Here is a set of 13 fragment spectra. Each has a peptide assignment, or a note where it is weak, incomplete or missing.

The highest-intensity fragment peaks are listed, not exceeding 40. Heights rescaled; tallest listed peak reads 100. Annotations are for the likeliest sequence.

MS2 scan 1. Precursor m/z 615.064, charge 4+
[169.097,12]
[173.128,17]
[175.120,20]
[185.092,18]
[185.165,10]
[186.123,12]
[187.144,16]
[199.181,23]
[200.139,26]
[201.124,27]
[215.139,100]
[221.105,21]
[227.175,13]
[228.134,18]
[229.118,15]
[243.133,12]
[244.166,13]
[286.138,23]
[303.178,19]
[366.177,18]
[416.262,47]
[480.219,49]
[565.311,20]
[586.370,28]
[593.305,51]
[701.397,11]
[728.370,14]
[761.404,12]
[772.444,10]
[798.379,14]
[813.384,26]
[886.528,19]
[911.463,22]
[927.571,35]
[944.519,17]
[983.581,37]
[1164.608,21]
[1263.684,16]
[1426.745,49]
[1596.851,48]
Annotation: none
Interpretation: none found

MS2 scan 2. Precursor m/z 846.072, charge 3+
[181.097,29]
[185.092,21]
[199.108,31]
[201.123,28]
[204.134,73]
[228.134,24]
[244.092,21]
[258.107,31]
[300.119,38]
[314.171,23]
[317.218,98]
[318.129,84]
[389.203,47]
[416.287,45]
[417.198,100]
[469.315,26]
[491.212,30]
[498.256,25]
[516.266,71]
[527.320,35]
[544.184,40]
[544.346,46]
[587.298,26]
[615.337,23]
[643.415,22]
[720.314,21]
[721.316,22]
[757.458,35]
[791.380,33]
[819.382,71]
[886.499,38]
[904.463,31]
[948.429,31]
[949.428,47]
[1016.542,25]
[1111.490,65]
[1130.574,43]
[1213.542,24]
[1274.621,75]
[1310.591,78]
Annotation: none
Interpretation: no confident match

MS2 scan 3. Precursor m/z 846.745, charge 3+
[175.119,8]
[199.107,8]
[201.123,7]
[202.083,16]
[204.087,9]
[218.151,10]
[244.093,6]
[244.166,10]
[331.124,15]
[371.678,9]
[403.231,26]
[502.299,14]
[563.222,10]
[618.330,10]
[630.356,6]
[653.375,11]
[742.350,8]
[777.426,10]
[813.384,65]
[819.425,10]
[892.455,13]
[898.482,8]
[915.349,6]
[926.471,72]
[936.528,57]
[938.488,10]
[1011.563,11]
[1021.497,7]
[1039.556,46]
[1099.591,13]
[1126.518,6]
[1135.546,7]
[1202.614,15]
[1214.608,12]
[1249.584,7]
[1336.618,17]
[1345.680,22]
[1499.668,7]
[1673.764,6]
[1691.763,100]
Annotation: y2 218.151, y4 403.231, y5 502.299, y6 630.356, y7 777.426, y8 892.455, y9 1021.497, y10 1135.546, y11 1249.584, y12 1336.618, y13 1499.668, b6 742.350, b6²⁺ 371.678, b7 813.384, b8 926.471, b9 1039.556, b10 1202.614, y2-NH3 201.123, a8 898.482, a9 1011.563, internal-SN 202.083, internal-EN 244.093
Interpretation: (+57.02)-TSRPENAIIYSNNEDFQVGQAK, low; alternatively TSRPE(+57.02)NAIIYSNNEDFQVGQAK, very low
Same sequence; the site is what is uncertain.

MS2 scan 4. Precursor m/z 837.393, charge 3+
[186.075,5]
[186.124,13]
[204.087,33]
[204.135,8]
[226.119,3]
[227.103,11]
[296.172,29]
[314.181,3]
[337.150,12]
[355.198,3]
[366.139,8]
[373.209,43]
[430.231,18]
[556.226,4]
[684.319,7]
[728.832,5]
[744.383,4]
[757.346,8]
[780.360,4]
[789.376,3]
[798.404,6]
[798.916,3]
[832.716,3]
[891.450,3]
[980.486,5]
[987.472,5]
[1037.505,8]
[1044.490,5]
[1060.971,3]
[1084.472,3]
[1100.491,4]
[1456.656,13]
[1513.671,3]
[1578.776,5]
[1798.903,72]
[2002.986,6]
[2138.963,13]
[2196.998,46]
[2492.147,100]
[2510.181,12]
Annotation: y3 373.209, y6 744.383, y8 987.472, y9 1044.490, y13 1513.671, y13²⁺ 757.346, y19 2196.998, b3 314.181, y3-H2O 355.198, b3-H2O 296.172, b7-H2O 780.360, b9-NH3 980.486, b19-NH3²⁺ 1060.971, internal-PEEEA 556.226, internal-PEEEAK 684.319
Interpretation: QGKPEEEAKPDEQGQDEGK(+57.02)PEK, very low; alternatively QGKPEEEAKPDEQGQDE(+57.02)GKPEK, very low; alternatively QGKPEEEAKPDEQGQDEGKPEK(+57.02), very low
Same sequence; the site is what is uncertain.

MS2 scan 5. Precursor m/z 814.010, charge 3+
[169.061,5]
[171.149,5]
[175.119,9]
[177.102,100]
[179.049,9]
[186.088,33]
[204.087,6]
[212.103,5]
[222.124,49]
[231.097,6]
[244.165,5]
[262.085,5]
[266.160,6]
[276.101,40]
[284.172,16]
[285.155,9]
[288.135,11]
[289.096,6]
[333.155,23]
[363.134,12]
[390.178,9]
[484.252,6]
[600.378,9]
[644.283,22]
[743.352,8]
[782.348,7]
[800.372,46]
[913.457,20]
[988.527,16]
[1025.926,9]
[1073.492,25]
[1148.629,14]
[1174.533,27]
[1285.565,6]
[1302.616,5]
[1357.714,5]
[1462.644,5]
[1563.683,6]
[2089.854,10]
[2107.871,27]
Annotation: y2 284.172, y4 484.252, y5 644.283, y6 743.352, y7 800.372, y8 913.457, y9 1073.492, y10 1174.533, y12 1462.644, y13 1563.683, y13²⁺ 782.348, y17²⁺ 1025.926, y18 2107.871, b2 333.155, b3 390.178, y2-H2O 266.160, y11-NH3 1285.565, y18-H2O 2089.854, a1 177.102, internal-QG 186.088, internal-ET 231.097, internal-TC(+57.02) 262.085, internal-C(+57.02)Q 289.096
Interpretation: (+57.02)-FQGPTC(+57.02)ETC(+57.02)QTC(+57.02)LGVC(+57.02)AEHK, medium

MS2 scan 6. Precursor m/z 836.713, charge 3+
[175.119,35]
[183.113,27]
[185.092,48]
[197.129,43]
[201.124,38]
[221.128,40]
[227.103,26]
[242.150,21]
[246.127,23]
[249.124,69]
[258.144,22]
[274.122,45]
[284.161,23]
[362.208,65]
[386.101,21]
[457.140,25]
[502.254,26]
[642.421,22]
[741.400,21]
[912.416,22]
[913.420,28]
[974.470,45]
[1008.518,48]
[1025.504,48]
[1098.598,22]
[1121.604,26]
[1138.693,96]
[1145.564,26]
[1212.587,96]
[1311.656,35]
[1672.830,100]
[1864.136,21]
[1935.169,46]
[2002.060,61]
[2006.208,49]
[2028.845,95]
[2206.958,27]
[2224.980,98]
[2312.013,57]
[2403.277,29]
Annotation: none
Interpretation: none found

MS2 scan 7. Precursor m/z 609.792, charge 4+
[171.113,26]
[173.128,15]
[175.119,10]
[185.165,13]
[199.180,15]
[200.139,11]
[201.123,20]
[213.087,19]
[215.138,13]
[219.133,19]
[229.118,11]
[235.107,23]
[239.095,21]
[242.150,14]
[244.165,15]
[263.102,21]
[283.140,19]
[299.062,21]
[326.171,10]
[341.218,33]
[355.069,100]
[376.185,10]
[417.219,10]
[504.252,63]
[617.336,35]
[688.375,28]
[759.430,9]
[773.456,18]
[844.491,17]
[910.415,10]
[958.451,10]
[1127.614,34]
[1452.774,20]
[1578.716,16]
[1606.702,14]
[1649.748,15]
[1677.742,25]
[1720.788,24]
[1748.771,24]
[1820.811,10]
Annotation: y1 175.119, y3 417.219, y4 504.252, y5 617.336, y6 688.375, b15 1606.702, b16 1677.742, b17 1748.771, b18²⁺ 910.415, b19-NH3²⁺ 958.451, a15 1578.716, a16 1649.748, a17 1720.788
Interpretation: KNFESLSEAFSVASAAAALSQNR and a calcium ion in place of two protons (+37.947 Da), position not fixed by the fragments, low

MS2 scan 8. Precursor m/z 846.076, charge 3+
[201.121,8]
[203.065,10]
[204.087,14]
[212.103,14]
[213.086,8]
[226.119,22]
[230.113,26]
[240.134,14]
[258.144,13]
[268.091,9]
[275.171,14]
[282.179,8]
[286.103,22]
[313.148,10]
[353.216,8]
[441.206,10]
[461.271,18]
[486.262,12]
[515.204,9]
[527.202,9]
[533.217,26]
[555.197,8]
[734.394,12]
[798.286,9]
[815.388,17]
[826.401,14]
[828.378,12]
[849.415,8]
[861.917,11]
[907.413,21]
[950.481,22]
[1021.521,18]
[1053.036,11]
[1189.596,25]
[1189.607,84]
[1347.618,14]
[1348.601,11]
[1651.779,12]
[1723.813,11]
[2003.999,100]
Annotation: none
Interpretation: none found

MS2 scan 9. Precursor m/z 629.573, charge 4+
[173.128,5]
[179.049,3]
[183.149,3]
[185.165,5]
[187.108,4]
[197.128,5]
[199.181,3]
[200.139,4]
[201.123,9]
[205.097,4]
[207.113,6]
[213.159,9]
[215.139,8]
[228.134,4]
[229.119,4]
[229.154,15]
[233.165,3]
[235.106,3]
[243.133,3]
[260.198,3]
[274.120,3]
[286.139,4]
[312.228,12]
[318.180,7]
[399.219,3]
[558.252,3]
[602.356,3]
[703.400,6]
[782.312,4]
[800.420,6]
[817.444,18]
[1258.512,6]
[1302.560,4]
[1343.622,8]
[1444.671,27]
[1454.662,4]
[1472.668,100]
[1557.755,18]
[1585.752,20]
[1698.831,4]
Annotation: y2 260.198, y5 602.356, y6 703.400, y7 817.444, b15 1343.622, b16 1472.668, b17 1585.752, b18 1698.831, y7-NH3 800.420, b16-H2O 1454.662, a16 1444.671, a17 1557.755, internal-LV-CO 185.165, internal-VP 197.128, internal-IN-CO 200.139, internal-LV 213.159, internal-EI-CO 215.139, internal-IN 228.134, internal-EI 243.133
Interpretation: GIEGAQASPLVPGAGEIINTDNIIK, carrying a calcium ion in place of two protons (+37.947 Da) at an undetermined site, low

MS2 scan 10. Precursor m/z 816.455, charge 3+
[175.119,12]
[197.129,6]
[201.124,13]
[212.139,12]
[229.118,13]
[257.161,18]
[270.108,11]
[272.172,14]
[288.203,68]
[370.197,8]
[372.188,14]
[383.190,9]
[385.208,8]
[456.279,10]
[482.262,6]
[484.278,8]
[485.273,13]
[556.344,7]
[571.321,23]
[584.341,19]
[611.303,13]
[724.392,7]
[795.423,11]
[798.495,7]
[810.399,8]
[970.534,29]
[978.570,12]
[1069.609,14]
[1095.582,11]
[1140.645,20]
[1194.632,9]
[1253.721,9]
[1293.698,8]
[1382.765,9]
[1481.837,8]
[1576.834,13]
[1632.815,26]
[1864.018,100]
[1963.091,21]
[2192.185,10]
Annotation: y1 175.119, y2 288.203, y5 571.321, y9 970.534, y10 1069.609, y11 1140.645, y12 1253.721, y13 1382.765, y14 1481.837, y18 1864.018, y19 1963.091, b2 257.161, b3 372.188, b4 485.273, b5 584.341, b11 1194.632, a5 556.344, internal-VP 197.129, internal-DI-CO 201.124, internal-DI 229.118, internal-PGD 270.108, internal-PGDI 383.190, internal-GDIV 385.208, internal-KDIV 456.279, internal-PGDIV 482.262, internal-PGDIVE 611.303
Interpretation: (+57.02)-AKDIVPGDIVEIAVGDKVPADIR, medium

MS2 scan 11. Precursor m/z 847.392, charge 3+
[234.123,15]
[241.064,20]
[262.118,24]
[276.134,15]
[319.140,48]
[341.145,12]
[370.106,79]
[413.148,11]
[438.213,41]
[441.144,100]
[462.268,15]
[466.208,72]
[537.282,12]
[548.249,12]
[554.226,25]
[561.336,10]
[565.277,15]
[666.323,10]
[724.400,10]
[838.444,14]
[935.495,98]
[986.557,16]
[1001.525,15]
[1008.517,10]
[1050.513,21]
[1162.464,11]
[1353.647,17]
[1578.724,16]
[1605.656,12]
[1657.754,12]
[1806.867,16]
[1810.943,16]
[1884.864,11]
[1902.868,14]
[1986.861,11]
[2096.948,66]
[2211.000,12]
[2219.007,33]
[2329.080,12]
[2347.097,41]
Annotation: y4 462.268, y5 561.336, y6 724.400, y7 838.444, y8 935.495, y9 1050.513, y15 1657.754, y17 1884.864, y19 2096.948, y20 2211.000, b15 1605.656
Interpretation: TDLNPDNLQGGDDLDPNYVLSSR with a sodium ion in place of a proton (+21.982 Da) (unlocalised), low

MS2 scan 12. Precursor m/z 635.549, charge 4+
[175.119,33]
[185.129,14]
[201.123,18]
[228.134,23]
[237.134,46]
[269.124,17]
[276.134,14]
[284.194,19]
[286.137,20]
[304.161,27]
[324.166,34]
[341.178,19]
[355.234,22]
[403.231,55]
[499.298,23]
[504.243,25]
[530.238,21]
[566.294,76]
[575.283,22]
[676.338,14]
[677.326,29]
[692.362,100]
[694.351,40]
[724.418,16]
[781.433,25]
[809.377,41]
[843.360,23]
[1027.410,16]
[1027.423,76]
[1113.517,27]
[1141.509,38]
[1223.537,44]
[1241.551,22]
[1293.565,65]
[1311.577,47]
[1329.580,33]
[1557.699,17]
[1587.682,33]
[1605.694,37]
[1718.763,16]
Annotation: y6 692.362, b2 237.134, b3 324.166, b15 1605.694, b16 1718.763, b15-H2O 1587.682, internal-GAV 228.134, internal-PDKY 504.243, internal-PDKYA 575.283
Interpretation: VHSPSGAVEEC(+57.02)HVSELEPDKYAV, low

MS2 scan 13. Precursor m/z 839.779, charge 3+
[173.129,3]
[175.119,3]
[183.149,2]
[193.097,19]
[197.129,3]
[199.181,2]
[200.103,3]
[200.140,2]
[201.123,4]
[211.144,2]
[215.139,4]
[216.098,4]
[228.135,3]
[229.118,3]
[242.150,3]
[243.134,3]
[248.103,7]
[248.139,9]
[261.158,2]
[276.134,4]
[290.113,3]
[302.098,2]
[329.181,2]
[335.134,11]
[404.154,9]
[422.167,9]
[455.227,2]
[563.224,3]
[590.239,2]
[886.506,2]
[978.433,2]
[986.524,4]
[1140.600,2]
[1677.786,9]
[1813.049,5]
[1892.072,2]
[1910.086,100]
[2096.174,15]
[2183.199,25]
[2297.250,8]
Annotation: y1 175.119, y8 886.506, y16 1813.049, y17 1910.086, y18 2096.174, y19 2183.199, y20 2297.250, b2 335.134, b3 422.167, y17-H2O 1892.072, y20-NH3²⁺ 1140.600, b3-H2O 404.154, b4-H2O 590.239, a1 193.097, internal-SL-CO 173.129, internal-SL 201.123, internal-EL-CO 215.139, internal-LQ 242.150, internal-EL 243.134, internal-SLQ 329.181
Interpretation: (+57.02)-YNSWPSSLQELLRPTFPGVIR, very low

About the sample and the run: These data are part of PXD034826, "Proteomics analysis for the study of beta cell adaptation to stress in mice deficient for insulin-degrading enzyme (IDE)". Origin (species): Mus musculus. The protease used was trypsin. Mass spectrometer: timsTOF. The software merged each recognised isotope cluster into one peak at charge 1.